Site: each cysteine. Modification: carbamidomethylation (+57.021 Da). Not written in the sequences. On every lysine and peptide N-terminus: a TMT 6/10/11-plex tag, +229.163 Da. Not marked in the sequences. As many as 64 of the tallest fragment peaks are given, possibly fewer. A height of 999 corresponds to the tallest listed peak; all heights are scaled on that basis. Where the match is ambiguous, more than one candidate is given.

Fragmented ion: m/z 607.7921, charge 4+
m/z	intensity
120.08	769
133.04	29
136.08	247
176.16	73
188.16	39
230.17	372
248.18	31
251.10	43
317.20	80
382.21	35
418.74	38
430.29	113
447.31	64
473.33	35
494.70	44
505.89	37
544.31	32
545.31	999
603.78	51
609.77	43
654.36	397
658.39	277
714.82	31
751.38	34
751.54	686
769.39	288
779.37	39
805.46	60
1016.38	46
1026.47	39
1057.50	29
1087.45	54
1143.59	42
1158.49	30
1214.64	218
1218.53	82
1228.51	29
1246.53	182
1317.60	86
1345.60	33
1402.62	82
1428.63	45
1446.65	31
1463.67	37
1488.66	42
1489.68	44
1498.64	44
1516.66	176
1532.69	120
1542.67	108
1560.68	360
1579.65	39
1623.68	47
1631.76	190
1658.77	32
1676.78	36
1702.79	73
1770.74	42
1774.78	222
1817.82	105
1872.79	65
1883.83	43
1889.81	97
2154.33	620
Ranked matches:
1) SLDLFNCEVTNVDDYK with a calcium ion in place of two protons (+37.947 Da); the site is not settled (confidence 90%)
Protein: Acidic leucine-rich nuclear phosphoprotein 32 family member A (NEMVEDRAFT_v1g104042, A7S469); Residues: 112-127
Fragment assignments:
m/z 120.08: imm. F
m/z 133.04: imm. C(cam)
m/z 136.08: imm. Y
m/z 230.17: cleaved tag
m/z 317.20: b1
m/z 430.29: b2
m/z 545.31: b3
m/z 654.36: y3
m/z 658.39: b4
m/z 751.38: y4-18
m/z 769.39: y4
m/z 805.46: b5
m/z 1218.53: a8
m/z 1228.51: b8-18
m/z 1246.53: b8
m/z 1317.60: a9
m/z 1345.60: b9
m/z 1428.63: b10-18
m/z 1446.65: b10
m/z 1532.69: a11
m/z 1542.67: b11-18
m/z 1560.68: b11
m/z 1623.68: y11
m/z 1770.74: y12
m/z 1774.78: b13
m/z 1872.79: b14-17
m/z 1883.83: y13
m/z 1889.81: b14

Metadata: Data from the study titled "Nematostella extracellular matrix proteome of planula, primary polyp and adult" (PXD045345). The analysed material came from Nematostella vectensis. Experimental condition: material: decellularized mesoglea (extracellular matrix). Digestion enzyme: trypsin. Mass spectrometer: Q Exactive.